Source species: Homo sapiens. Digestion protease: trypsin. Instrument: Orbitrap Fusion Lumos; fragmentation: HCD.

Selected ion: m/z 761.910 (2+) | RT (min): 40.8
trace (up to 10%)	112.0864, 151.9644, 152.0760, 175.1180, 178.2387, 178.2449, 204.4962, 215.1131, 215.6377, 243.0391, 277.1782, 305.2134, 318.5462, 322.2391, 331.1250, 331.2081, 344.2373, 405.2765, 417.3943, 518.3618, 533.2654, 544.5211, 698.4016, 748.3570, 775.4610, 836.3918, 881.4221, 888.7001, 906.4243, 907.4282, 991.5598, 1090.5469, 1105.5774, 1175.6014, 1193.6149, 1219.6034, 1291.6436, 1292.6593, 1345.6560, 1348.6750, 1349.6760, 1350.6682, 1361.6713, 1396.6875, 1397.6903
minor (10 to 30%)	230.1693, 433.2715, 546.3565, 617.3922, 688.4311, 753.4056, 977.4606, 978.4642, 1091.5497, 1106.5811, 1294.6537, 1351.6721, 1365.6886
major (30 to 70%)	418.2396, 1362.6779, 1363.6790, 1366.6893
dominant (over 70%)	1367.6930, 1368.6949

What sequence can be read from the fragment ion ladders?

The precursor, m/z 761.910 with charge state 2+, has neutral mass 1521.805 Da.

The y series is read from the C-terminus and starts from water plus a proton (19.018):
y1 175.1180: +156.1002 = R
y? 331.2081: +156.0901 = a gap that could be R, or G + V
y? 418.2396: +87.0315 = S
y? 533.2654: +115.0258 = D
y? 748.3570: +215.0916 = a gap that could be N + T, or Q + S
y? 906.4243: +158.0673 = a gap that could be A + S, or G + T
y? 977.4606: +71.0363 = A
y? 1090.5469: +113.0863 = L/I
Interval from the last y ion to the full peptide (MH+): 432.27 = Q with the terminal +304.21

In the b series, reading runs from the N-terminus and begins at a proton (1.007):
b1 433.2715: +432.2642 = Q with the terminal +304.21
b2 546.3565: +113.0850 = L/I
b3 617.3922: +71.0357 = A
b4 688.4311: +71.0389 = A
b5 775.4610: +87.0299 = S
b? 1105.5774: +330.1164 = residues left unassigned

These steps get as far as (tmtpro)-QLAAS[215.0916]DS[156.0901]R, leaving the gaps open. Read L as L or I.

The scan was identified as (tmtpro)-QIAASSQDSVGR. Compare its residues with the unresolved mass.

The gap of 215.0916 is SQ, calculated 215.091.
The gap of 156.0901 is VG, calculated 156.090.
Peptide mass: 1521.807 Da (calculated).

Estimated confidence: near certain, 99%
Interpreted peaks: 175.1180 y1 | 331.2081 y3 | 418.2396 y4 | 533.2654 y5 | 748.3570 y7 | 906.4243 y9 | 977.4606 y10 | 1090.5469 y11 | 433.2715 b1 | 546.3565 b2 | 617.3922 b3 | 688.4311 b4 | 775.4610 b5 | 1105.5774 b8 | 215.1131 y2-NH3 | 405.2765 a1 | 518.3618 a2 | 331.1250 internal SQD | 112.0864 imm(R-NH3) | 305.2134 intact tag